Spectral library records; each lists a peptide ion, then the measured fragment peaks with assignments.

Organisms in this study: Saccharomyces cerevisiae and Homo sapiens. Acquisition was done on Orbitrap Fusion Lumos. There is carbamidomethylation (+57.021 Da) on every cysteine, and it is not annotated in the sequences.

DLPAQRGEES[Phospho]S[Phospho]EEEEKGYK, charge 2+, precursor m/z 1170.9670
178.275 <13> | 201.124 <3> a2 | 204.087 <2> | 229.118 <2> b2 | 240.135 <2> | 367.198 <13> y3 | 477.280 <2> y4-H2O | 495.293 <7> y4
497.287 <2> | 606.328 <2> y5-H2O | 624.337 <3> y5 | 681.366 <4> b6 | 738.394 <2> b7 | 753.385 <4> y6 | 839.436 <2> a8 | 867.432 <5> b8
882.422 <2> y7 | 909.400 <2> | 909.895 <4> | 918.404 <6> | 942.930 <2> | 950.422 <3> | 958.934 <9> | 980.378 <5>
985.934 <4> | 994.944 <2> | 996.476 <7> b9 | 999.937 <4> | 1000.438 <7> | 1006.474 <2> | 1006.975 <4> | 1007.927 <3> y17-H3PO4++
1008.425 <5> y17-H3PO4++ 13C | 1011.463 <3> y8 | 1013.510 <2> | 1015.479 <12> | 1015.979 <20> | 1024.480 <2> | 1042.978 <2> | 1055.477 <5>
1063.459 <3> | 1063.984 <11> | 1064.483 <23> | 1072.991 <64> | 1073.494 <100> | 1080.484 <2> y9-H3PO4 | 1081.999 <8> | 1082.498 <17>
1091.547 <2> | 1104.970 <3> | 1112.976 <4> | 1113.471 <8> | 1121.978 <16> p-H3PO4++ | 1122.481 <29> p-H3PO4++ 13C | 1132.468 <2> | 1134.516 <3>
1162.458 <2> p-NH3++ | 1388.108 <2> | 1521.650 <4> | 1562.593 <2> y13-H3PO4 | 1650.685 <4> | 1667.701 <2> | 1778.786 <4> | 1796.797 <3>
Probability: 99%

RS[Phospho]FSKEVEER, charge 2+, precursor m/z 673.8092
129.103 <6> | 136.062 <4> | 152.057 <3> | 157.109 <1> y1-H2O | 175.119 <8> y1 | 209.104 <2> | 272.173 <2> | 304.163 <9> y2
312.050 <2> | 324.108 <2> b2 | 330.060 <1> | 335.135 <1> | 373.200 <2> b3-H3PO4 | 406.210 <2> | 434.206 <1> | 504.187 <4>
505.243 <1> | 532.182 <4> | 532.275 <3> y4 | 556.356 <2> | 604.310 <1> | 607.798 <2> | 609.814 <2> | 615.818 <5>
616.312 <11> | 617.249 <1> | 624.822 <100> p-H3PO4++ | 625.764 <4> | 626.249 <1> | 633.828 <12> | 664.804 <2> p-H2O++ | 665.303 <3> p-NH3++
789.409 <1> y6 | 792.330 <1> | 835.435 <1> | 876.446 <2> y7 | 889.459 <1> | 945.482 <5> b8-H3PO4 | 978.457 <1> | 1023.516 <4> y8
1043.460 <1> b8 | 1074.518 <2> b9-H3PO4 | 1092.540 <2> y9-H3PO4 | 1102.513 <2> | 1110.546 <1> | 1120.526 <1> | 1121.524 <2>
Probability: 99%